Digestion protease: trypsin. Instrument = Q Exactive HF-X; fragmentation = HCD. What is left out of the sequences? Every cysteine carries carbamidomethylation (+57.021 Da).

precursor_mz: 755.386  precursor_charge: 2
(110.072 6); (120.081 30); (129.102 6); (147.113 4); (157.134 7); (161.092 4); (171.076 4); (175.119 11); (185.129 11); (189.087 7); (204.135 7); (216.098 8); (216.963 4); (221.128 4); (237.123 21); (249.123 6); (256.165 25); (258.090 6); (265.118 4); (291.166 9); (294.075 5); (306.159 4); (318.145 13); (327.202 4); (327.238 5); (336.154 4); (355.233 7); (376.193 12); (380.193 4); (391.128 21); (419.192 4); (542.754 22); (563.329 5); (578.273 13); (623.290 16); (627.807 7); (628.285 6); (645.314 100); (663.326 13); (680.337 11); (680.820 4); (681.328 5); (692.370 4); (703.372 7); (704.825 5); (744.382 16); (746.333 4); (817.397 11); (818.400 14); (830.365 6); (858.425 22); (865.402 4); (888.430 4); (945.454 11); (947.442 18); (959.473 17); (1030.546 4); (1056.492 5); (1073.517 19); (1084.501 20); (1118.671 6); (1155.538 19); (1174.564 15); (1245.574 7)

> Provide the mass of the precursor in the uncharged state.
With 1.00728 as the proton mass, (m/z − 1.00728) × 2 = 1508.757 Da.

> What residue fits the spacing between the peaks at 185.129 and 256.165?
The spacing of 71.036 matches alanine (A), whose residue mass is 71.037.

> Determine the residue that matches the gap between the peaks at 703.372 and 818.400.
Difference 115.028, in line with aspartate (D) (residue mass 115.027).

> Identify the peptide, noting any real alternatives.
ALAVAHEDVLDNSR (prob. 0.99)

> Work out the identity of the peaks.
110.072,imm. H
157.134,a2
175.119,y1
185.129,b2
256.165,b3
327.238,a4
355.233,b4
376.193,y3
542.754,y9(2+)
563.329,b6
578.273,y10(2+)
627.807,y11(2+)
663.326,y12(2+)
692.370,b7
703.372,y6
818.400,y7
947.442,y8
1084.501,y9
1155.538,y10

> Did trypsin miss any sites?
No site was missed.

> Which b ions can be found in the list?
b2, b3, b4, b6 and b7.